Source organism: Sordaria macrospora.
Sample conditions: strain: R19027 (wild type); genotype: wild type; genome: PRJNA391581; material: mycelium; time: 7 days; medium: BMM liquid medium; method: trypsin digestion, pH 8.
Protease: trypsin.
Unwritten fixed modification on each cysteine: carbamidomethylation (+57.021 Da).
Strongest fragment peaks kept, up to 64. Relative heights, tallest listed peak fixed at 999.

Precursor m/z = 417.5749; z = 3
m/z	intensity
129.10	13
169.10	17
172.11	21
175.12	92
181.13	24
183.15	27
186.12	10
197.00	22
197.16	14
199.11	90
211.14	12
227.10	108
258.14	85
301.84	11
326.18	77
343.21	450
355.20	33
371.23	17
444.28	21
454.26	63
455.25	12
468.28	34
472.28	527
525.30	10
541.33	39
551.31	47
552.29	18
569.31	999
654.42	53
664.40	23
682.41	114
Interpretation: KETLPLPEPAR, secure, 98%
Formula: C56H95N15O17; Theoretical neutral mass: 1249.7030 Da; Share of listed intensity explained: 92%; Bond coverage: 5 of 10; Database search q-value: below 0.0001; Protein: TauD/TfdA-like domain-containing protein (SMACR_12729, A0A8S8ZL79); Residues: 18-28; Taxon: Sordaria macrospora; Observed mass: 1249.703 Da; Residues the ladder does not order: K1-E2, T3-L4, P5-L6, P7-E8, P9-A10
Fragment ions: y1 = 175.12, y3 = 343.21, y3^2+ = 172.11, y5 = 569.31, b2 = 258.14, b4 = 472.28, b6 = 682.41, y3-NH3 = 326.18, b4-H2O = 454.26, b4-NH3 = 455.25, b5-H2O = 551.31, b6-H2O = 664.40, a4 = 444.28, a6 = 654.42, internal-PA = 169.10, internal-LP-CO = 183.15, internal-PE-CO = 199.11, internal-LP = 211.14, internal-PE = 227.10